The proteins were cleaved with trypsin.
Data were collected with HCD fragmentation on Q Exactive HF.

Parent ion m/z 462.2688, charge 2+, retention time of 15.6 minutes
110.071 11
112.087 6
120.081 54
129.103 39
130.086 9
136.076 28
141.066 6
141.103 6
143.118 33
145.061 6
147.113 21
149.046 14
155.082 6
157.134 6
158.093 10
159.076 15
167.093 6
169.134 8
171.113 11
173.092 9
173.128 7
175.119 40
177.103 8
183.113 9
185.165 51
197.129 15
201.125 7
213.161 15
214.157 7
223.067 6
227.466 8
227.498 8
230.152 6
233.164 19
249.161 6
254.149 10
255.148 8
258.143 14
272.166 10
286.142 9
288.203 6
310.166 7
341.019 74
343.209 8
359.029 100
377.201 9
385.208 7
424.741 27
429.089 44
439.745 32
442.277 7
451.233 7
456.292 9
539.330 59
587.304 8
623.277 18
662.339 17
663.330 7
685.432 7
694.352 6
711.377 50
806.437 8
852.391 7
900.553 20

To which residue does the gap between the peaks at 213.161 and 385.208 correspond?
The spacing of 172.047 matches aspartate (D) with carbamidomethylation, whose residue mass is 172.048.

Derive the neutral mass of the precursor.
It comes to 922.523 Da, via (m/z − 1.00728) × 2.

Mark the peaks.
immonium R-NH3 112.087 | y1-NH3 158.093 | y1 175.119 | a2 185.165 | b2 213.161 | y2-NH3 255.148 | y3 343.209 | b3 385.208 | y4 442.277 | y5 539.330 | y6-NH3 694.352 | y6 711.377

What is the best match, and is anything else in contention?
VID[Carbamidomethyl]PVAPR
Confidence in the match: 90%